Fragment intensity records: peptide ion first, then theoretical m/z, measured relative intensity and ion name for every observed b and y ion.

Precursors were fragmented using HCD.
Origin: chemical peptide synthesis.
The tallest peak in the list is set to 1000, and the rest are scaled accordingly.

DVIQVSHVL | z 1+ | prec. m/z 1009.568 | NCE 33
215.1026	600 (b(2))
328.1867	600 (b(3))
368.2292	710 (y(3))
455.2613	660 (y(4))
456.2453	900 (b(4))
554.3297	220 (y(5))
555.3137	660 (b(5))
642.3457	340 (b(6))
779.4046	1000 (b(7))
878.4730	500 (b(8))

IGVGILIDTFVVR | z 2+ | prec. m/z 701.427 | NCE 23
171.1128	90 (b(2))
175.1190	320 (y(1))
270.1812	120 (b(3))
274.1874	90 (y(2))
327.2027	270 (b(4))
440.2867	530 (b(5))
553.3708	480 (b(6))
616.3741	220 (y(11)^2)
621.3719	100 (y(5))
644.8848	150 (y(12)^2)
666.4549	240 (b(7))
736.3988	1000 (y(6))
849.4828	810 (y(7))
962.5670	970 (y(8))
1075.6510	90 (y(9))
1128.6664	70 (b(11))
1132.6725	280 (y(10))
1227.7347	110 (b(12))

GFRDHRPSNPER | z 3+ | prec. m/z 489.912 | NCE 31
175.1190	100 (y(1))
350.1747	20 (y(6)^2)
361.1983	10 (b(3))
385.1963	30 (b(6)^2)
401.2143	20 (y(3))
428.2252	20 (y(7)^2)
476.2252	500 (b(4))
496.7547	1000 (y(8)^2)
534.2601	50 (b(9)^2)
554.2681	30 (y(9)^2)
647.3078	80 (b(11)^2)
699.3420	120 (y(6))

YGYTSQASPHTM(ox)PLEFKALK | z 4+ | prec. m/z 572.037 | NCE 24
147.1128	71 (y(1))
221.0921	964 (b(2))
303.7023	107 (y(5)^2)
331.2340	36 (y(3))
384.1554	286 (b(3))
473.2920	36 (y(8)^2)
476.5954	107 (y(12)^3)
485.2031	143 (b(4))
505.6060	107 (y(13)^3)
529.2851	143 (y(14)^3)
571.9713	286 (y(15)^3)
597.3336	36 (y(10)^2)
600.9819	750 (y(16)^3)
606.3973	107 (y(5))
634.6645	1000 (y(17)^3)
665.8630	143 (y(11)^2)
670.7824	250 (b(12)^2)
689.0189	643 (y(18)^3)
708.0261	322 (y(19)^3)
714.3894	464 (y(12)^2)
735.4399	286 (y(6))
757.9054	500 (y(13)^2)
771.3308	36 (b(7))
793.4240	964 (y(14)^2)
857.4532	357 (y(15)^2)
900.9693	679 (y(16)^2)
945.5768	71 (y(8))
951.4931	286 (y(17)^2)